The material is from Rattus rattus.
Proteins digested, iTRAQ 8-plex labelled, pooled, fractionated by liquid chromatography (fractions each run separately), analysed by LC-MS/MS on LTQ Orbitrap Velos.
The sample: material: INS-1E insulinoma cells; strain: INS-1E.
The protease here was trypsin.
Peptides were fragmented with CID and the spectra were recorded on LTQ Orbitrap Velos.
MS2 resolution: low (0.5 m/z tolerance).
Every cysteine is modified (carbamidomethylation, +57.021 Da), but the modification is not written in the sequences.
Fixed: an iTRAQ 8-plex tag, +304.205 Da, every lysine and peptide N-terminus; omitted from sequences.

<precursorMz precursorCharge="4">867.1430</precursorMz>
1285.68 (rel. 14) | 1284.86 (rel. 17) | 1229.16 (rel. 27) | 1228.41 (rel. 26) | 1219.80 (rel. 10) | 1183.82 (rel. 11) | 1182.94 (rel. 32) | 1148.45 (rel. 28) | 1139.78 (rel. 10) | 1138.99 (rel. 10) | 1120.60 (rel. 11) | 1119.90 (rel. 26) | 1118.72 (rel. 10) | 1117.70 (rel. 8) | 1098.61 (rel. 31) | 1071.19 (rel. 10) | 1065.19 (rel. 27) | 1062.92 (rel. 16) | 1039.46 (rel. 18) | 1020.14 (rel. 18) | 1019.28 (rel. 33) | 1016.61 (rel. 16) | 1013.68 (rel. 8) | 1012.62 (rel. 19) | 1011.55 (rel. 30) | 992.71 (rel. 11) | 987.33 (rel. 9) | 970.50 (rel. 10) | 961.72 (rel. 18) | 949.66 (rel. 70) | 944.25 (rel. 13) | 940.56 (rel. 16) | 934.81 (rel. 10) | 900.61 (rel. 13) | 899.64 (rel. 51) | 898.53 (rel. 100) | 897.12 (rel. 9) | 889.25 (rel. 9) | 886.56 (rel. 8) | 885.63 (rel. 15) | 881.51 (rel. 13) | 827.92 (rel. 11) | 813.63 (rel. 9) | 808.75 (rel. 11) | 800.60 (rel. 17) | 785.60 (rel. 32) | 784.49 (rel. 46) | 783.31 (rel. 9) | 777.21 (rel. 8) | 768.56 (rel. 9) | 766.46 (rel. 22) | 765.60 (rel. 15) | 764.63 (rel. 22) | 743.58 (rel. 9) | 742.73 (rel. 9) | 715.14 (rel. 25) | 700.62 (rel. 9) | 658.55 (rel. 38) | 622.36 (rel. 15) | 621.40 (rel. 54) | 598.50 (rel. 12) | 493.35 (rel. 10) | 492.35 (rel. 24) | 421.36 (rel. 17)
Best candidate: M(+15.99)TEEEVEM(+15.99)LVAGHEDSNGCINYEAFVR (confident)
Modifications: oxidation on M1 and oxidation on M8
Error: -1.4 ppm
Bond coverage: 10 of 26
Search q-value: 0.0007
Matched peaks:
1285.68 (rel. 14) ? | 1284.86 (rel. 17) b20(2+) | 1229.16 (rel. 27) ? | 1228.41 (rel. 26) ? | 1219.80 (rel. 10) ? | 1183.82 (rel. 11) ? | 1182.94 (rel. 32) ? | 1148.45 (rel. 28) ? | 1139.78 (rel. 10) ? | 1138.99 (rel. 10) ? | 1120.60 (rel. 11) ? | 1119.90 (rel. 26) ? | 1118.72 (rel. 10) ? | 1117.70 (rel. 8) ? | 1098.61 (rel. 31) ? | 1071.19 (rel. 10) ? | 1065.19 (rel. 27) ? | 1062.92 (rel. 16) ? | 1039.46 (rel. 18) b6 | 1020.14 (rel. 18) ? | 1019.28 (rel. 33) b15(2+) or y18(2+) | 1016.61 (rel. 16) ? | 1013.68 (rel. 8) ? | 1012.62 (rel. 19) y8+i | 1011.55 (rel. 30) y8 | 992.71 (rel. 11) ? | 987.33 (rel. 9) ? | 970.50 (rel. 10) ? | 961.72 (rel. 18) b14(2+) | 949.66 (rel. 70) ? | 944.25 (rel. 13) ? | 940.56 (rel. 16) b5 | 934.81 (rel. 10) ? | 900.61 (rel. 13) ? | 899.64 (rel. 51) y7+i | 898.53 (rel. 100) y7 | 897.12 (rel. 9) b13(2+) or y15-18(2+) | 889.25 (rel. 9) ? | 886.56 (rel. 8) ? | 885.63 (rel. 15) ? | 881.51 (rel. 13) y7-17 | 827.92 (rel. 11) ? | 813.63 (rel. 9) ? | 808.75 (rel. 11) ? | 800.60 (rel. 17) ? | 785.60 (rel. 32) ? | 784.49 (rel. 46) y6 | 783.31 (rel. 9) ? | 777.21 (rel. 8) ? | 768.56 (rel. 9) ? | 766.46 (rel. 22) y6-18 | 765.60 (rel. 15) ? | 764.63 (rel. 22) ? | 743.58 (rel. 9) ? | 742.73 (rel. 9) ? | 715.14 (rel. 25) ? | 700.62 (rel. 9) ? | 658.55 (rel. 38) b8(2+) | 622.36 (rel. 15) y5+i | 621.40 (rel. 54) y5 | 598.50 (rel. 12) ? | 493.35 (rel. 10) y4+i | 492.35 (rel. 24) y4 | 421.36 (rel. 17) y3